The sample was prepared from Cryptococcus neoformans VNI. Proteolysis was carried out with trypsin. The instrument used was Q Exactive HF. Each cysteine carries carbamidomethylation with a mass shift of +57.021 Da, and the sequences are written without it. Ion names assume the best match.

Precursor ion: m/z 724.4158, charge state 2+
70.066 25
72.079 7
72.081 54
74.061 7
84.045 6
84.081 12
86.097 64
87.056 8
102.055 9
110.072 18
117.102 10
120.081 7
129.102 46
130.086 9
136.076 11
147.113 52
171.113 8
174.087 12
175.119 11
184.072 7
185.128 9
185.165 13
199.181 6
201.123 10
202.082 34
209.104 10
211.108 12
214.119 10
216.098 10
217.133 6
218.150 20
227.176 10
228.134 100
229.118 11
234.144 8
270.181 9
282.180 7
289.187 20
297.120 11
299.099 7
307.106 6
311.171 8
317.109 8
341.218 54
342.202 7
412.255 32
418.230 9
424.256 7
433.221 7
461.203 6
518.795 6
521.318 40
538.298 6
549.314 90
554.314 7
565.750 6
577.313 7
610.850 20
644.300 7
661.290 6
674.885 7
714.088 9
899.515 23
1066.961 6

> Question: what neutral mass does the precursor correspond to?
Evaluating 2 × (m/z − 1.00728) gives 1446.817 Da.

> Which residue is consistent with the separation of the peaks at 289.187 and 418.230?
A difference of 129.043 is observed; it matches glutamate (E), residue mass 129.043.

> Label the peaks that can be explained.
228.134 = b2 | 549.314 = b5 | 86.097 = immonium L/I | 341.218 = b3 | 72.081 = immonium V | 147.113 = y1 | 129.102 = y1-H2O | 521.318 = a5 | 412.255 = b4 | 70.066 = immonium P | 899.515 = y9 | 218.150 = y2 | 610.850 = y12²⁺ | 289.187 = y3 | 110.072 = immonium H | 84.081 = immonium K-NH3 | 211.108 = b2-NH3 | 227.176 = LL internal | 209.104 = AH internal | 201.123 = y2-NH3 | 130.086 = y1-NH3 | 418.230 = y4 | 102.055 = immonium E | 185.128 = IA internal | 554.314 = y11²⁺ | 674.885 = y13²⁺ | 199.181 = LL-CO internal | 518.795 = y10²⁺ | 84.045 = immonium E-H2O

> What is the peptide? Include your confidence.
VQIAHPSALLEAAK
Certainty: 99%
Alternatives: none

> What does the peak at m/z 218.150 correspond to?
For m/z 218.150, the assignment is y2: the last 2 residues (AK), charge 1+.

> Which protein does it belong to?
Fatty acid synthase subunit beta, fungi type (CNAG_02099, J9VVH4), residues 151 to 164.

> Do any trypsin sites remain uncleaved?
No site was missed.